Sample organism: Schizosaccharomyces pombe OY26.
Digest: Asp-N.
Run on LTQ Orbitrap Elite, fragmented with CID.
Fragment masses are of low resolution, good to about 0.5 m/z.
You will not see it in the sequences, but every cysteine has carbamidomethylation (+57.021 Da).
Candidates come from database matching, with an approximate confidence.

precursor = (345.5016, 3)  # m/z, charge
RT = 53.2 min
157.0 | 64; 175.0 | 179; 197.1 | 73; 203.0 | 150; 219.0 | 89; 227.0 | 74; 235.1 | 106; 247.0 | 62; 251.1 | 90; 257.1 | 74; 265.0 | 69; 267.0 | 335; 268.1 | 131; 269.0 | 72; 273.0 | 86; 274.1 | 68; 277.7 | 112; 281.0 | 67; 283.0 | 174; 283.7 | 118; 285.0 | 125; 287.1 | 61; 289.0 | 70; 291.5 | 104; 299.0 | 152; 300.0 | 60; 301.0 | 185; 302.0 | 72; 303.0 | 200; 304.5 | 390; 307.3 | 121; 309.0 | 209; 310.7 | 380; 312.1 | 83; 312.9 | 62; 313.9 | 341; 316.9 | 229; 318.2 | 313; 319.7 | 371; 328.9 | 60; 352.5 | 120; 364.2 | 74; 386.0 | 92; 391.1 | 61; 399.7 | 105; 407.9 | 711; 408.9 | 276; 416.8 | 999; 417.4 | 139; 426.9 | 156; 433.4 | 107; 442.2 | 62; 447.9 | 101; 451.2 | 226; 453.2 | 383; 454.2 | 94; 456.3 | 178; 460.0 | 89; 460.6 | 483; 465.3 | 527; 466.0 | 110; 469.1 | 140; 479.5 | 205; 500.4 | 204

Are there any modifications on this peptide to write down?
The answer is no.

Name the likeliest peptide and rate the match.
DSEHLPHIS
Est. probability: 0.99
Other candidates: n/a

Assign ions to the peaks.
219.0	y2+
453.2	y4+
283.7	y5++
352.5	y6++
416.8	y7++
460.6	y8++
203.0	b2+
469.1	b4+
465.3	b8++
310.7	b8+++
454.2	y4+ isotope

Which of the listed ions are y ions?
y2, y4, y5, y6, y7 and y8.

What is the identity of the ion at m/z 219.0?
m/z: 219.0 | Ion: y2+ | Description: the last 2 residues (IS), charge 1+

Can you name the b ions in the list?
b2, b4 and b8.